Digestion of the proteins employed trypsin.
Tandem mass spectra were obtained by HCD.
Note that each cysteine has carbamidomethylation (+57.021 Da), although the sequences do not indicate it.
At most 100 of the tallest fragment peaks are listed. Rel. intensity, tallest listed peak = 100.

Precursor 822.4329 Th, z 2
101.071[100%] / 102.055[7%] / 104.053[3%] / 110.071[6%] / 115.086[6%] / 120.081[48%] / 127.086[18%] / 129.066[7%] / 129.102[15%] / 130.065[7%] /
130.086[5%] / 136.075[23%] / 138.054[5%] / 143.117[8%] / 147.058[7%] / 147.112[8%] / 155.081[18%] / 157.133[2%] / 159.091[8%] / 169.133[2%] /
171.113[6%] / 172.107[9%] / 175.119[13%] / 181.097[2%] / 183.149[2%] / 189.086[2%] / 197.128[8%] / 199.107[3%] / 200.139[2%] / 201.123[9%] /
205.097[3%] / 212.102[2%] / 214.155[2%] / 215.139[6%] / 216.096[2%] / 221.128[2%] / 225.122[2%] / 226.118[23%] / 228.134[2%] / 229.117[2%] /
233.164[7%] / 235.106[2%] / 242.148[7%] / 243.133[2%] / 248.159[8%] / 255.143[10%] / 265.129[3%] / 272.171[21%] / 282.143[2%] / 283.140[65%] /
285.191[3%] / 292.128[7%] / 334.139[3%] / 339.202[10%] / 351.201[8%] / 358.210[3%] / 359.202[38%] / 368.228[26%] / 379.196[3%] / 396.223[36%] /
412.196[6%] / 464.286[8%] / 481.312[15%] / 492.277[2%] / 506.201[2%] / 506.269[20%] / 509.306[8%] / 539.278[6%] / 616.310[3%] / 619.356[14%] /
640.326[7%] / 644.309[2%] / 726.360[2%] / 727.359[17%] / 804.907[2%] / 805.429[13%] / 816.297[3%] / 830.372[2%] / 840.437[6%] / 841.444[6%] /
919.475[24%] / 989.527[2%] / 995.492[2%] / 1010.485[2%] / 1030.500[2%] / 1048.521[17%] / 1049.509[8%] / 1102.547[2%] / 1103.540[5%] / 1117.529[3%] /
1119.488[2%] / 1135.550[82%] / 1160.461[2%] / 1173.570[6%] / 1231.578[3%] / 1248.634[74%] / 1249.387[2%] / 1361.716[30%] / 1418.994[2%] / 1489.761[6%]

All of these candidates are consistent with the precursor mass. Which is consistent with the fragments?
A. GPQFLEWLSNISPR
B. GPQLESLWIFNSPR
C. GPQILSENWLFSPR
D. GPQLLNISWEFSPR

C, GPQILSENWLFSPR.

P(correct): 0.99
Assignments:
ion	m/z
imm. Q	101.071
imm. E	102.055
imm. F	120.081
a2	127.086
b2	155.081
imm. W	159.091
y1	175.119
int LS	201.123
int QI-CO	214.155
int PQ	226.118
int FS	235.106
int QI	242.148
a3	255.143
b3-H2O	265.129
y2	272.171
b3	283.140
int PQI	339.202
y3	359.202
a4	368.228
b4-NH3	379.196
b4	396.223
a5	481.312
b5-NH3	492.277
y4	506.269
b5	509.306
y10-NH3++	616.310
y5	619.356
y6	805.429
y7	919.475
y8-H2O	1030.500
y8	1048.521
y9-H2O	1117.529
y9	1135.550
y10	1248.634
y11	1361.716
y12	1489.761